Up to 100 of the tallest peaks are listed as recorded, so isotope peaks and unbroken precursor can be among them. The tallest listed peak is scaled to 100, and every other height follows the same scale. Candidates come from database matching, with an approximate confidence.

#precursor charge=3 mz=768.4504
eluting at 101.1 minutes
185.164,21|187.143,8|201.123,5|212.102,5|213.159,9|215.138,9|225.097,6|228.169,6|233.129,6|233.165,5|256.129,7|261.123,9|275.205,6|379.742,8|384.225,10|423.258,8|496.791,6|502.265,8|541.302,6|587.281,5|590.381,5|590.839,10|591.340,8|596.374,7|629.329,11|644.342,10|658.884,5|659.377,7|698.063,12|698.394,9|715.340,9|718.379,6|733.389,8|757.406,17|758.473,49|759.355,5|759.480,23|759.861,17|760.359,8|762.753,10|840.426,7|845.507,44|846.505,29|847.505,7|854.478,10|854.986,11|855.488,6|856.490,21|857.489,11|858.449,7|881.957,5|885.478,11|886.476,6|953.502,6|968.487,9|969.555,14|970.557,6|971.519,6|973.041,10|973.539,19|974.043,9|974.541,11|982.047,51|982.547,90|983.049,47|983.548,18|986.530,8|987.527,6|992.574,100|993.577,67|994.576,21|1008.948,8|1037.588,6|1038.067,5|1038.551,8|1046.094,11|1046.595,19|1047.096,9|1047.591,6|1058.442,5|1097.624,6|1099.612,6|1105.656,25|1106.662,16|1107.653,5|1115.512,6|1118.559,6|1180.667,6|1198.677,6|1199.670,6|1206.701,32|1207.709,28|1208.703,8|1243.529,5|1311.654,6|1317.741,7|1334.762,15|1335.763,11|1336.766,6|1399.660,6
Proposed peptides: {"LVKPGTPYIQTIFSPATTLKK": "almost certain"}
Chemical formula: C109H179N25O29 | Calculated monoisotopic mass: 2302.3301 Da | Measured neutral mass: 2302.329 Da | Residues whose order the peaks leave open: L1-V2, P4-T6, P7-Y8, P15-A16, T17-L19
Fragment assignments:
| m/z | ion |
|---|---|
| 185.164 | a2+ |
| 187.143 | internal-TI-CO |
| 213.159 | b2+ |
| 215.138 | internal-TI |
| 228.169 | internal-VK |
| 233.129 | internal-PY-CO |
| 256.129 | internal-PGT |
| 261.123 | internal-PY |
| 275.205 | y2+ |
| 379.742 | y7++ |
| 384.225 | internal-KPGT |
| 423.258 | y8++ |
| 496.791 | y9++ |
| 502.265 | internal-PYIQ |
| 590.381 | y5+ |
| 590.839 | b11-H2O++ |
| 591.340 | b11-H2O++ M+1 |
| 596.374 | b6+ |
| 629.329 | internal-PGTPYI |
| 658.884 | y12-H2O++ |
| 659.377 | y12-NH3++ |
| 758.473 | y7+ |
| 759.480 | y7+ M+1 |
| 845.507 | y8+ |
| 846.505 | y8+ M+1 |
| 847.505 | y8+ M+2 |
| 854.478 | y15++ |
| 854.986 | y15++ M+1 |
| 855.488 | y15++ M+2 |
| 856.490 | b8+ |
| 857.489 | b8+ M+1 |
| 973.041 | y18-H2O++ |
| 973.539 | y18-NH3++ |
| 974.043 | y18-NH3++ M+1 |
| 974.541 | y18-NH3++ M+2 |
| 982.047 | y18++ |
| 982.547 | y18++ M+1 |
| 983.049 | y18++ M+2 |
| 983.548 | y18++ M+3 |
| 992.574 | y9+ |
| 993.577 | y9+ M+1 |
| 994.576 | y9+ M+2 |
| 1037.588 | y19-NH3++ |
| 1046.094 | y19++ |
| 1046.595 | y19++ M+1 |
| 1047.096 | y19++ M+2 |
| 1047.591 | y19++ M+3 |
| 1097.624 | b10+ |
| 1105.656 | y10+ |
| 1106.662 | y10+ M+1 |
| 1180.667 | b11-H2O+ |
| 1198.677 | b11+ |
| 1199.670 | b11+ M+1 |
| 1206.701 | y11+ |
| 1207.709 | y11+ M+1 |
| 1208.703 | y11+ M+2 |
| 1317.741 | y12-NH3+ |
| 1334.762 | y12+ |
| 1335.763 | y12+ M+1 |
| 1336.766 | y12+ M+2 |

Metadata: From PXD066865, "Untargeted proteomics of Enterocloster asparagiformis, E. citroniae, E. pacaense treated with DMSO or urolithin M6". Anaerobic cultures treated 4 h with 50 µM urolithin M6 or DMSO; cells pelleted, PBS-washed, sonicated in Tris/NaCl lysis buffer with protease inhibitors; soluble proteins analysed by untargeted LC-MS/MS on an Orbitrap Fusion. Sample details: material: cell lysate; treatment: vehicle (DMSO); time: 4 h. Cleavage enzyme: trypsin. Measurements were performed with Orbitrap Fusion as the instrument.